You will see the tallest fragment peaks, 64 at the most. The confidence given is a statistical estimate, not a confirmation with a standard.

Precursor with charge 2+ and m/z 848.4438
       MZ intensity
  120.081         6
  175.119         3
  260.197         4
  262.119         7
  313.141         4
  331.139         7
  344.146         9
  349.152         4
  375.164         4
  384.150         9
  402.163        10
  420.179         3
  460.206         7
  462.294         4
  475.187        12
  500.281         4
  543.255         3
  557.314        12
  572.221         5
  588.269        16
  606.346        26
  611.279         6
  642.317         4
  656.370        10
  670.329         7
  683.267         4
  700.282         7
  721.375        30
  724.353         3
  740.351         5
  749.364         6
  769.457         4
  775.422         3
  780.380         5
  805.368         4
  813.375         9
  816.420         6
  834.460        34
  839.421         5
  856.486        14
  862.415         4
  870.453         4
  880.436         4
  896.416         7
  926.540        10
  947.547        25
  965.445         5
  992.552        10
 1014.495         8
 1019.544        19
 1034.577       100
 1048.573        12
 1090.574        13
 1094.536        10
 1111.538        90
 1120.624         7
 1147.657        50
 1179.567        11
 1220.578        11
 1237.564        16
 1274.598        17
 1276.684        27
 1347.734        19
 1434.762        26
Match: FNSAELSLLDGSTTLK - 99%
Calculated mass: 1694.8727 Da | Precursor error: +0.2 ppm | Matched intensity: 46% | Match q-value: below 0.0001 | Neutral mass: 1694.873 Da | Residues whose order the peaks leave open: F1-N2, G11-S12, L15-K16
Annotation: immonium F at 120.081, y(2) at 260.197, b(2) at 262.119, b(3)-18 at 331.139, b(3) at 349.152, int. NSAE at 402.163, y(4) at 462.294, y(6) at 606.346, y(7) at 721.375, y(8) at 834.460, b(8) at 862.415, y(9) at 947.547, y(10) at 1034.577, y(11) at 1147.657, y(12) at 1276.684, y(13) at 1347.734, y(14) at 1434.762

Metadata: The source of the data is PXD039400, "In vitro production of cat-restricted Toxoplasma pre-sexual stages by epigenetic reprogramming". Organisms in this study: Homo sapiens and Toxoplasma gondii RH. Experimental condition: strain: RH AP2XII-1 mAID / AP2XI-2 mAID; material: infected human foreskin fibroblast cells; genotype: AP2XII-1 and AP2XI-2 conditional double knockdown (auxin-inducible degron); treatment: indole-3-acetic acid (AP2 depletion); time: 48 h; medium: DMEM with 10% fetal bovine serum. The protein sample was treated with trypsin for digestion. Run on Q Exactive HF.